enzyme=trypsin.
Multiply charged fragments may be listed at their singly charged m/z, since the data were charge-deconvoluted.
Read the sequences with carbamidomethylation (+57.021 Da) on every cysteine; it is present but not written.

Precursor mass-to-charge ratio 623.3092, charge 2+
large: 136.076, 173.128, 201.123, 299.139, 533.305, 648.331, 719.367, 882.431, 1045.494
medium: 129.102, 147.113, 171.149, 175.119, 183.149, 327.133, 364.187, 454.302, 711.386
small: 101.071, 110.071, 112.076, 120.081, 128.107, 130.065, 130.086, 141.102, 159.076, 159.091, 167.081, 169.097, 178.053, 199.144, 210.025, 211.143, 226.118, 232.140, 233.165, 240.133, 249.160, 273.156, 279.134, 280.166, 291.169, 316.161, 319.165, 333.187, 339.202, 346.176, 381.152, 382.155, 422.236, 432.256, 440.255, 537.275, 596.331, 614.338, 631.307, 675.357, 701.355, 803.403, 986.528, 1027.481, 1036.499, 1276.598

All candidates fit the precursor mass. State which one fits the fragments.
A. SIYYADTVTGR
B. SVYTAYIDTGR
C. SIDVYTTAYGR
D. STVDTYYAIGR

Best fit: A
Matching the b and y ions to the spectrum gives 11 for A, 3 for B, 4 for C and 2 for D.

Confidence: 99%
Annotation:
| m/z | ion |
|---|---|
| 136.076 | immonium Y |
| 159.076 | int TG |
| 173.128 | a2 |
| 175.119 | y1 |
| 201.123 | b2 |
| 232.140 | y2 |
| 299.139 | int YY-CO |
| 316.161 | y3-NH3 |
| 327.133 | int YY |
| 333.187 | y3 |
| 346.176 | b3-H2O |
| 364.187 | b3 |
| 432.256 | y4 |
| 533.305 | y5 |
| 631.307 | y6-NH3 |
| 648.331 | y6 |
| 701.355 | y7-H2O |
| 719.367 | y7 |
| 882.431 | y8 |
| 1027.481 | y9-H2O |
| 1045.494 | y9 |